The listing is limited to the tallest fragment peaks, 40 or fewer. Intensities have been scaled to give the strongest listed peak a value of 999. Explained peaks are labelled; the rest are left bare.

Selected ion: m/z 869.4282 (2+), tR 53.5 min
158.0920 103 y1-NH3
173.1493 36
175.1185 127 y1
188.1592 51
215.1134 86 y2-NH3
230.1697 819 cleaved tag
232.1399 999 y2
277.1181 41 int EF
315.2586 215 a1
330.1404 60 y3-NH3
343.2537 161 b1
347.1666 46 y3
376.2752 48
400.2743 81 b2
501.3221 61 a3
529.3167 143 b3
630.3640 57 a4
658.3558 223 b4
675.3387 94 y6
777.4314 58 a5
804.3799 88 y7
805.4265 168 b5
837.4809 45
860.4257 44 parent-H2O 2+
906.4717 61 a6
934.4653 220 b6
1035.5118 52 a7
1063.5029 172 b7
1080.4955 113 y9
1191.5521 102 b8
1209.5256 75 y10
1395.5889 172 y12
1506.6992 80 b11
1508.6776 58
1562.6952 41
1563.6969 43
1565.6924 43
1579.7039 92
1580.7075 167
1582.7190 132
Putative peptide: [TMT6plex]-IGEEFEEQTVDGR
Match confidence: 99%
Competing matches: -
Molecular formula: C71[13C]4H117N18[15N]O28 | Calculated monoisotopic mass: 1736.8420 Da | Error: -0.1 ppm | Cleavages seen: 11 of 12 | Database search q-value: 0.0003 | Measured neutral mass: 1736.842 Da | Stretches of unproven order: T9-V10

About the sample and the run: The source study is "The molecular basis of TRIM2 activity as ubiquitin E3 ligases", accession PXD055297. Species listed for the study: Homo sapiens and Mus musculus. Proteolysis was carried out with trypsin. Ions fragmented via HCD.